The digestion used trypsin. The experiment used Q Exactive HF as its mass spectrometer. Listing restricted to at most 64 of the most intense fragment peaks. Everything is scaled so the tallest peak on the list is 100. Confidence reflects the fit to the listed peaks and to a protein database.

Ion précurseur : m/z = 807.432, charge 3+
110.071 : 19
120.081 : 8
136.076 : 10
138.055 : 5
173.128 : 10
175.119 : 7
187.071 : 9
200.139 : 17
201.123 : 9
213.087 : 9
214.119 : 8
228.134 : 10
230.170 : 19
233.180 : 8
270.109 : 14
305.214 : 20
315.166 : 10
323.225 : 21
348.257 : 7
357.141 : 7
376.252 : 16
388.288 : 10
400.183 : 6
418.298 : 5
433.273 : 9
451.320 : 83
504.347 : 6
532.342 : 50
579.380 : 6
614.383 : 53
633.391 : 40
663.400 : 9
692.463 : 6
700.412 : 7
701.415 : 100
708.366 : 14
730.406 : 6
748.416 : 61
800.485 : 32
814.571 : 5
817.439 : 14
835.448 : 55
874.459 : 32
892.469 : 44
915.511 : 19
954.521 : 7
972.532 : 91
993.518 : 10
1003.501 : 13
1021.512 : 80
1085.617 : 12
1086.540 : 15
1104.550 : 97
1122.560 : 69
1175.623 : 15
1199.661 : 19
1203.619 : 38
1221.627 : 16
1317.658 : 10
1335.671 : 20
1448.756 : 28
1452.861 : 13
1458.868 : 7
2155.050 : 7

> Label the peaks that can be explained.
y1 at 451.320, y2 at 614.383, y3 at 701.415, y4 at 800.485, y5 at 915.511, y6 at 972.532, y7 at 1085.617, y8 at 1199.661, b1 at 376.252, b2 at 433.273, b3 at 532.342, b4 at 633.391, b5 at 748.416, b6 at 835.448, b7 at 892.469, b8 at 1021.512, b9 at 1122.560, b10 at 1221.627, b11 at 1335.671, b12 at 1448.756, y6-H2O at 954.521, b5-H2O at 730.406, b6-H2O at 817.439, b7-H2O at 874.459, b8-H2O at 1003.501, b9-H2O at 1104.550, b10-H2O at 1203.619, b11-H2O at 1317.658, a1 at 348.257, a3 at 504.347, a8 at 993.518, int. VT-CO at 173.128, int. GE at 187.071, int. NI-CO at 200.139, int. VT at 201.123, int. VN at 214.119, int. NI at 228.134, int. TVN at 315.166, int. NIGD at 400.183, immonium Y at 136.076, tag ion at 305.214

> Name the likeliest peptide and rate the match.
(tmtpro)-AGVTDSGETVNIGDVSYK(tmtpro)
ID confidence: 99%
Alternatives: none in contention